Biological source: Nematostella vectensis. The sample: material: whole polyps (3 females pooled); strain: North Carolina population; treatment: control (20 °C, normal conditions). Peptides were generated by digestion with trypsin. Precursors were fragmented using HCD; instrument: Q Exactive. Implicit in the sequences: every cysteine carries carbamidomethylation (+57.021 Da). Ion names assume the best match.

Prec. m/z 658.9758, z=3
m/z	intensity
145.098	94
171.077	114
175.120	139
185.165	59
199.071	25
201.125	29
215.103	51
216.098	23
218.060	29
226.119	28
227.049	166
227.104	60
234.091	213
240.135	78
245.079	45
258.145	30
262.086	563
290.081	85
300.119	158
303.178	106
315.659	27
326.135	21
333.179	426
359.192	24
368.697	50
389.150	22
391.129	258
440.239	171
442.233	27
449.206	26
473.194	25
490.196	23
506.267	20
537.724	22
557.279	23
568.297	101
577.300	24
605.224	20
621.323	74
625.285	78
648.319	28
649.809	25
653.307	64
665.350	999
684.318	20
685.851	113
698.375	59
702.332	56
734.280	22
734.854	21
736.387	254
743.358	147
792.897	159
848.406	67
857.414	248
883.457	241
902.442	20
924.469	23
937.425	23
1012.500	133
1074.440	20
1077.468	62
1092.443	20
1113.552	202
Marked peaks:
175.120,y1 +R
303.178,y2 +Q
440.239,y3 +H
568.297,y4 +Q
665.350,y5 +P
333.179,y5^2
736.387,y6 +A
368.697,y6^2
883.457,y7 +F
442.233,y7^2
1012.500,y8 +E
1113.552,y9 +T
557.279,y9^2
621.323,y10^2 +K
685.851,y11^2 +E
743.358,y12^2 +D
792.897,y13^2 +V
857.414,y14^2 +E
937.425,y15^2 +C
262.086,b2 +TC
391.129,b3 +E
490.196,b4 +V
605.224,b5 +D
734.280,b6 +E
1092.443,b9 +KTE
648.319,y5-NH3
734.854,y12-NH3^2
848.406,y14-H2O^2
1074.440,b9-H2O
537.724,b9-H2O^2
234.091,a2
653.307,precursor-NH3^3
215.103,internal VD
226.119,internal PQ
240.135,internal EK-H2O
245.079,internal DE
258.145,internal EK
290.081,internal CE
359.192,internal EKT
389.150,internal CEV
449.206,internal TEFA
Peptide: TCEVDEKTEFAPQHQR
ID confidence: secure, 99%
Modified residues: only the fixed ones | Monoisotopic mass: 1973.8901 Da | Precursor mass error: +7.8 ppm | Matched intensity: 82% | Cleavages seen: 15 of 15 | From protein: Uncharacterized protein (NEMVEDRAFT_v1g243450, A7S7W7)